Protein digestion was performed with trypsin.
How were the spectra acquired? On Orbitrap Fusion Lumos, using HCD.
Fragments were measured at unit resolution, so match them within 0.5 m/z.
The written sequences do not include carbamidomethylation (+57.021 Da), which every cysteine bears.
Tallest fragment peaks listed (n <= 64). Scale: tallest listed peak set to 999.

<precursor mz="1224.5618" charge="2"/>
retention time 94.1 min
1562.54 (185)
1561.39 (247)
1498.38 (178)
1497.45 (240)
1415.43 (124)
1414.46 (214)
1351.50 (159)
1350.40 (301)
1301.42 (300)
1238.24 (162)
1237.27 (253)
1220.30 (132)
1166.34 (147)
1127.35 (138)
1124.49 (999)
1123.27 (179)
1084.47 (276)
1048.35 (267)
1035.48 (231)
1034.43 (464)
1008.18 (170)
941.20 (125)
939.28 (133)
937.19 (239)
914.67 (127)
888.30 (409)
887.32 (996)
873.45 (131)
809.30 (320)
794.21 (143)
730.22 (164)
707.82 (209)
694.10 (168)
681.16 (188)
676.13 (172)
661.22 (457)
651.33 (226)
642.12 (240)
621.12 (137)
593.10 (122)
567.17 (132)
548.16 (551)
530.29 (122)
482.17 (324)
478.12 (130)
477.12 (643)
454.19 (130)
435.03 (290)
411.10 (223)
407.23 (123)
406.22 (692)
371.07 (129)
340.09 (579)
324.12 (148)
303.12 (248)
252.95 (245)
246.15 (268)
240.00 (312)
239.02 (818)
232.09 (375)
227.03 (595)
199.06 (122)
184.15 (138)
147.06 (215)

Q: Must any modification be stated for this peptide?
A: Yes. Reportable: oxidation on M2.

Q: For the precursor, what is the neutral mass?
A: 2447.109 Da. Working: subtract the proton mass 1.00728 from the m/z, then multiply by 2.

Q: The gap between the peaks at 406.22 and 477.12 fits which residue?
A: Observed difference: 70.90. Matching residue: alanine (A). Residue mass: 71.04.

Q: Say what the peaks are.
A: y1 +K (147.06) | y2 +V (246.15) | y3 +C (406.22) | y4 +A (477.12) | y5 +A (548.16) | y6 +L (661.22) | y8 +PE (887.32) | y9 +F (1034.43) | b4 (435.03) | b5 +W (621.12) | b11 (1301.42) | b11 2+ (651.33) | b12 +I (1414.46) | b12 2+ (707.82) | b13 +F (1561.39) | a5 (593.10) | a6 (730.22) | y3 isotope (407.23) | y4 isotope (478.12) | y8 isotope (888.30) | y9 isotope (1035.48) | b12 isotope (1415.43) | b13 isotope (1562.54)

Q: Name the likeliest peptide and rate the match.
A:
- TM(ox)GEWHDQADNIFPELAACVK (0.99)

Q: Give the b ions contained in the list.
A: b4, b5, b11, b12 and b13.

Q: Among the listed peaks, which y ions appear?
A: y1, y2, y3, y4, y5, y6, y8 and y9.

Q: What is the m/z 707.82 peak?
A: m/z 707.82, ion b12 2+, the first 12 residues (TMGEWHDQADNI), charge 2+.